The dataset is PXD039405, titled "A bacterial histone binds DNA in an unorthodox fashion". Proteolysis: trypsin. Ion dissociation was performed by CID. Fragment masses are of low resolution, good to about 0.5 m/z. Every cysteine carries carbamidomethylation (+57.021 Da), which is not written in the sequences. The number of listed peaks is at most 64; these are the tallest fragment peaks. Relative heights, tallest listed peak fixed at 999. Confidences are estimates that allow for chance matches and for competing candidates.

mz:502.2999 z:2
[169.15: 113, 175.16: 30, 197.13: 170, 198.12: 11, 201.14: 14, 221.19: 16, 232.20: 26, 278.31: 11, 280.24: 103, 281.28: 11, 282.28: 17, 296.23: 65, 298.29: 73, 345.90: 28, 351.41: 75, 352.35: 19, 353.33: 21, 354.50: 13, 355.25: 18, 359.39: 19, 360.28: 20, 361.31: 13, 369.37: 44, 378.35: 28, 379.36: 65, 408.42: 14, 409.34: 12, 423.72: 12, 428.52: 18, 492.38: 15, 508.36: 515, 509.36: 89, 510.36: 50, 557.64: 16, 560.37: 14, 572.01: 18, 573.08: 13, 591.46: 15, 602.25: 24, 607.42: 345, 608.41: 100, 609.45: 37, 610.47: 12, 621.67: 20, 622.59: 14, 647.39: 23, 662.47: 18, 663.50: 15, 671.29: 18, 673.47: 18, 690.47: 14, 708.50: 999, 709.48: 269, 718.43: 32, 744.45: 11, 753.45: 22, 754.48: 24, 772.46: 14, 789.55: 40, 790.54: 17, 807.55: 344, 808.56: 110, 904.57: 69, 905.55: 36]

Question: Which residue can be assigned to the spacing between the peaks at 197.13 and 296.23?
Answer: The spacing comes out at 99.10. That corresponds to valine (V), residue mass 99.07.

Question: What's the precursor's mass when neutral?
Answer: Using (m/z − 1.00728) × 2, the mass is 1002.585 Da.

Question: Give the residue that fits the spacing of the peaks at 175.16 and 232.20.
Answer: That is a gap of 57.04, so it matches glycine (G) (residue mass 57.02).

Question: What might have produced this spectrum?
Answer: VPVTVIYGR
Probability correct: 99%

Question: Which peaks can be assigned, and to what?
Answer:
169.15  a2
175.16  y1
197.13  b2
232.20  y2
296.23  b3
369.37  a4
379.36  b4-18
508.36  y4
509.36  y4 M+1
607.42  y5
608.41  y5 M+1
609.45  b6
610.47  b6 M+1
708.50  y6
709.48  y6 M+1
754.48  b7-18
789.55  y7-18
807.55  y7
808.56  y7 M+1
904.57  y8
905.55  y8 M+1

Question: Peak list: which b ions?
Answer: b2, b3 and b6.

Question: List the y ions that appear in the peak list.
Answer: y1, y2, y4, y5, y6, y7 and y8.